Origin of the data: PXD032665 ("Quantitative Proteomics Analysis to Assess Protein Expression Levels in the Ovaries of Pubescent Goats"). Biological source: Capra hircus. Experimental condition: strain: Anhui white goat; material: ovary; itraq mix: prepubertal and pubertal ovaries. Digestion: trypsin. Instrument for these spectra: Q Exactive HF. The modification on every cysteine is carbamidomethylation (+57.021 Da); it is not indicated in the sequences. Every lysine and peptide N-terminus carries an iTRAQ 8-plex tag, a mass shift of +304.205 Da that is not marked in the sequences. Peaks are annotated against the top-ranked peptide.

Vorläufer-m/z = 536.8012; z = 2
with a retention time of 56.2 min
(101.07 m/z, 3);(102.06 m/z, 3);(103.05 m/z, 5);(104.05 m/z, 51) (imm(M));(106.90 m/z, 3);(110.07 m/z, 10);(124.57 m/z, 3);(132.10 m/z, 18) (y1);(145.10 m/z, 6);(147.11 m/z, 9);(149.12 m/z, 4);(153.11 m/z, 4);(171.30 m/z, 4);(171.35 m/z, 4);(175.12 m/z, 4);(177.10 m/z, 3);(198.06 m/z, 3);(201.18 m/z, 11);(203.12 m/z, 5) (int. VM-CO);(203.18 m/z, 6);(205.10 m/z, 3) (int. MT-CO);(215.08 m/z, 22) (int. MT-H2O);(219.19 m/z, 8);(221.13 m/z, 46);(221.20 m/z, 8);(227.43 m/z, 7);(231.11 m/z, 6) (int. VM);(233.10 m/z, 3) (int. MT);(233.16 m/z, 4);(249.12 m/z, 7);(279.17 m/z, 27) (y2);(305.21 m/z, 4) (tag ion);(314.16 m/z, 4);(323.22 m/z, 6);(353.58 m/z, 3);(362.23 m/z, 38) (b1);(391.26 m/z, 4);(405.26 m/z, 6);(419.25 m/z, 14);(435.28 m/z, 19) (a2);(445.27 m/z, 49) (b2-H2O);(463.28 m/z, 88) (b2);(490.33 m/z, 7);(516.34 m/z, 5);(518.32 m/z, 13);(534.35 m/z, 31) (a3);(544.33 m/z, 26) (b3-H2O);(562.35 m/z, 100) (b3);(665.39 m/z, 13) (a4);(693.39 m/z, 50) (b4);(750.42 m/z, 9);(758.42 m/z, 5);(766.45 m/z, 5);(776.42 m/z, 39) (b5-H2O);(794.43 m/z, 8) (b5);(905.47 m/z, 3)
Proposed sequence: GTVMTFL
Confidence: 99%
Next best: nothing close
Error: -5.8 ppm
Share of listed intensity explained: 71%
Cleavages seen: 6 of 6